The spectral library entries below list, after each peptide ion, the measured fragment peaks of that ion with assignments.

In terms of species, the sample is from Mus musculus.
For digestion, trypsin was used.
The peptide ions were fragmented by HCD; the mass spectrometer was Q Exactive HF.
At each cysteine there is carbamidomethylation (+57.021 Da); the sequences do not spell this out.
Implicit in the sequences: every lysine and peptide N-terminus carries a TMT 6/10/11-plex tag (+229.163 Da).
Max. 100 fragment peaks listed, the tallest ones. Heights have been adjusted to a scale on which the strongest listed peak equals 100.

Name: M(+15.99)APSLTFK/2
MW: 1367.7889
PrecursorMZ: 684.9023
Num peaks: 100
120.081 5 imm F
136.076 2
141.102 1
145.772 1
152.938 1
158.092 2
167.082 2
169.097 4
173.150 6
175.119 12
175.157 5
176.160 5
185.092 2
186.153 5
188.160 12
195.113 2
199.072 1
202.175 2
203.183 3
213.479 1
213.484 27
230.164 2
230.170 100 tag ion
230.177 6
247.177 1
248.181 33
248.187 2
266.150 2
273.213 6
280.165 5 internal PSL-H2O
282.181 2
285.212 14
292.194 8
298.177 2 internal PSL
301.428 9
313.207 26
330.234 2
331.218 2
331.242 5
343.255 2
350.195 2
356.249 14
358.228 2
363.231 2
365.219 1
376.276 31 y(1)
377.205 12 b(1)
381.213 5
382.167 2
384.244 26 b(2)-CH4SO
420.248 2 a(2)
429.303 1
440.265 1
444.268 1
448.244 2 b(2)
449.157 1
481.280 2
514.320 1
515.341 1
523.344 24 y(2)
537.823 2
544.331 1
546.838 1
560.398 2
568.329 10 b(4)-CH4SO
569.378 4
579.342 1
583.365 2
602.763 1
604.362 1
621.846 2
624.392 11 y(3)
637.878 1
646.394 2
649.403 2
652.902 26 precursor-CH4SO 2+
654.423 1
666.430 9
681.413 7 b(5)-CH4SO
737.476 6 y(4)
738.435 2
754.466 2
763.435 2
782.462 5 b(6)-CH4SO
804.248 1
806.496 1 y(5)-H2O
820.413 1
824.508 7 y(5)
832.473 2
878.520 4
919.545 6
921.515 2
921.562 24 y(6)
929.528 2 b(7)-CH4SO
992.601 10 y(7)
1075.635 5
1146.670 6
1147.674 11
1150.678 9
1256.065 1
How sure: 99%

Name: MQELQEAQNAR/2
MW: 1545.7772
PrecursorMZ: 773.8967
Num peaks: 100
157.108 2 y(1)-H2O
158.092 15 y(1)-NH3
173.150 5
175.119 29 y(1)
175.157 2
176.160 4
176.166 1
183.076 4
186.087 5 internal NA
186.153 8
188.160 9
188.166 2
200.103 7 internal AQ
213.087 1
226.082 3
229.130 5 y(2)-NH3
229.167 1
229.186 2
230.114 2 internal QE-CO
230.170 100 tag ion
230.177 8
239.114 1
240.098 3 internal QE-H2O
241.082 7
242.150 7 internal LQ
243.109 2 internal QN
246.156 9 y(2)
248.181 5
258.108 14 internal QE
260.106 2
266.113 2
296.135 2
297.119 5
301.243 4
301.425 9
311.135 3 internal QEA-H2O
312.119 2
314.146 3 internal AQN
326.146 4
326.171 2
329.145 5 internal QEA
329.238 3
333.215 18 a(1)
343.172 9 y(3)-NH3
353.182 5 internal QEL-H2O
354.166 3
360.198 5 y(3)
361.210 24 b(1)
371.193 8 internal QEL
376.275 9
378.238 2
386.260 1
389.149 2
394.173 2
429.210 1
436.194 2
437.178 3
457.204 1 internal QEAQ
461.274 5 a(2)
471.231 2 y(4)-NH3
482.224 3
488.257 4 y(4)
489.269 18 b(2)
489.360 2
515.304 2
525.242 2
542.268 3 y(5)-NH3
554.221 1
559.295 23 y(5)
590.318 13 a(3)
611.268 1
618.312 44 b(3)
629.345 3
688.337 6 y(6)
703.401 5 a(4)
729.079 2
731.396 25 b(4)
732.444 2
748.424 4
799.368 4 y(7)-NH3
815.410 5
816.396 5 y(7)
831.461 4 a(5)
859.455 19 b(5)
929.480 12 y(8)
960.504 3 a(6)
971.471 2 b(6)-NH3
988.498 11 b(6)
1032.551 2
1040.511 2 y(9)-H2O
1058.526 6 y(9)
1059.535 10 b(7)
1169.560 4
1186.581 9 y(10)
1317.622 6
1371.629 5
1374.641 5
1388.655 10
1389.656 17
1391.663 15
How sure: 99%

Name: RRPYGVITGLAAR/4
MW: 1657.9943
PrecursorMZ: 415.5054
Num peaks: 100
120.081 2
133.086 10
136.076 2 imm Y
143.082 10 internal AA
143.118 23 internal GL-CO
155.126 2
157.108 3 y(1)-H2O
157.133 2 internal LA-CO
158.092 48 y(1)-NH3
159.077 7 internal TG
167.020 7
169.134 2
171.113 11 internal GL
175.119 93 y(1)
176.160 3
185.103 2
185.117 2
185.129 7 internal LA
186.124 3
187.108 6
189.234 2
197.129 2 internal IT-H2O
211.119 2
215.139 2 internal IT
227.139 2
229.130 35 y(2)-NH3
230.170 26 tag ion
230.176 2
233.128 2 internal PY-CO
240.929 2
242.150 11 internal GLA
245.330 2
246.156 35 y(2)
248.181 31
248.187 3
254.150 2 internal ITG-H2O
255.406 2
257.895 2
261.123 2 internal PY
272.160 4 internal ITG
277.843 3
282.156 8
287.175 7 b(5) 3+
300.166 18 y(3)-NH3
301.427 17
310.866 6
317.182 2
317.193 100 y(3)
318.145 3 internal PYG
334.199 2
337.862 2
337.925 12
344.249 6
349.753 2
362.991 2
370.724 2
371.227 3 internal GVIT
376.276 11
386.272 3 b(1)
401.748 2 b(4) 2+
407.748 6
421.745 20 b(5)-NH3 2+
429.768 2
430.259 30 b(5) 2+
430.277 17 y(4)
444.785 2
457.282 22
465.294 2
465.796 60
471.278 4 b(6)-NH3 2+
479.792 18 b(6) 2+
487.298 59 y(5)
489.361 2
500.352 3
508.320 9
514.326 3
522.337 13
528.321 2
536.838 2
545.320 2
564.348 3
573.364 2
577.853 2 b(8)-H2O 2+
578.352 2 b(8)-H2O 2+ 13C
586.858 2 b(8) 2+
588.347 17 y(6)
592.856 2
601.373 3
615.370 2 b(9) 2+
674.477 2
701.427 2 y(7)
724.705 5
768.434 2
825.456 6
842.483 7 b(5)-NH3
859.507 2 b(5)
860.513 2 b(5) 13C
913.556 7
930.581 4
1668.402 2
How sure: 99%

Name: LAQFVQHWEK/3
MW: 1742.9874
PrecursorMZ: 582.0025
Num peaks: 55
120.081 66 imm F
120.536 4
123.048 4
139.808 4
159.092 18 imm W
169.017 4
190.326 4
197.280 3
199.295 4
203.406 4
221.104 8
225.192 4
225.359 4
230.171 59 tag ion
248.034 5
248.181 31
248.623 4
249.043 6
249.098 7
296.151 5 internal HW-CO
301.424 83
315.259 8 a(1)
324.146 4 internal HW
343.254 21 b(1)
347.172 5 internal AQF
375.879 4
376.275 33 y(1)
379.894 4
407.136 6
414.291 28 b(2)
431.319 7
470.838 4
487.308 6 y(2)-H2O
505.319 42 y(2)
514.355 5 a(3)
528.543 4
542.351 100 b(3)
583.614 5
661.423 22 a(4)
689.419 66 b(4)
691.398 51 y(3)
730.894 17
730.933 16
730.963 5
764.161 4
788.489 30 b(5)
828.456 7 y(4)
841.910 4
916.545 9 b(6)
928.661 5
957.049 4
1202.576 4
1319.988 4
1339.325 5
1436.450 5
How sure: 99%